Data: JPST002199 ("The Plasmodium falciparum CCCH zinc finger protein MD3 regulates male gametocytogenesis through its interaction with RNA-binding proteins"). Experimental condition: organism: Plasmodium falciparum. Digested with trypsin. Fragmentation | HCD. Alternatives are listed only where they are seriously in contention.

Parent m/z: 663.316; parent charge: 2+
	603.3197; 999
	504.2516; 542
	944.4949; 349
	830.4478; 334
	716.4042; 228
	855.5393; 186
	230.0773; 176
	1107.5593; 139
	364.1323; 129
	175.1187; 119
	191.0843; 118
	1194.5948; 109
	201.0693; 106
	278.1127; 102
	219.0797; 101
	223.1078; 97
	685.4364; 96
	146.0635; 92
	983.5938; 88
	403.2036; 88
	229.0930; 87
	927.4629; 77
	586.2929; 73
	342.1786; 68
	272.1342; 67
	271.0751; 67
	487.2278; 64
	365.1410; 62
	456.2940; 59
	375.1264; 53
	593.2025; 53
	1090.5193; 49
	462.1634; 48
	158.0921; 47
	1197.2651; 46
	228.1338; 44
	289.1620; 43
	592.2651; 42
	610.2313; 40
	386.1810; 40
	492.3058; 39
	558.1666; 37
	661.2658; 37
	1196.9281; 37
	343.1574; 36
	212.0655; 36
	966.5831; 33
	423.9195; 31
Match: MSYNNIVTNNR (confidence 0.99)
Chemical formula: C54H88N18O19S
Calculated monoisotopic mass: 1324.6194 Da
Matched intensity: 75%
Bond coverage: 10 of 10
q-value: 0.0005
Measured neutral mass: 1324.617 Da
Residues whose order the peaks leave open: none
Peak identities:
603.3197	y_5
504.2516	y_4
944.4949	y_8
830.4478	y_7
716.4042	y_6
1107.5593	y_9
364.1323	b_3-18
175.1187	y_1
191.0843	a_2
1194.5948	y_10
201.0693	b_2-18
278.1127	YN internal
219.0797	b_2
403.2036	y_3
229.0930	NN internal
927.4629	y_8-17
586.2929	y_5-17
342.1786	NNI internal
272.1342	y_2-17
487.2278	y_4-17
593.2025	b_5-17
1090.5193	y_9-17
158.0921	y_1-17
228.1338	NI internal
289.1620	y_2
610.2313	b_5
386.1810	y_3-17